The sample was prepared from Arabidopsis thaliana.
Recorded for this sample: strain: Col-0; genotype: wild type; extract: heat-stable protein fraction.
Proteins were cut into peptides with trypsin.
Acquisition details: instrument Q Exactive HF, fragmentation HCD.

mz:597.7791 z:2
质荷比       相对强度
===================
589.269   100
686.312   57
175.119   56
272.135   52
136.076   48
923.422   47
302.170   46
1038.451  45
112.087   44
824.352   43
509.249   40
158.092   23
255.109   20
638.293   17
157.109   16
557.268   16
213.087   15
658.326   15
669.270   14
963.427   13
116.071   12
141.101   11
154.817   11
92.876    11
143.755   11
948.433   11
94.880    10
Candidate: RDVGEEYGGGR
Probability correct: 99%
Calculated monoisotopic mass: 1193.5425 Da
Mass error: +0.9 ppm
Bonds covered: 7 of 10
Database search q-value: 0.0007
Fragment matches: imm. R-17 (112.087), imm. Y (136.076), y1-18 (157.109), y1-17 (158.092), y1 (175.119), b2-17 (255.109), b2 (272.135), y5 (509.249), b5 (557.268), parent-17^2+ (589.269), y6 (638.293), b6 (686.312), y8 (824.352), y9 (923.422), b9 (963.427), y10 (1038.451)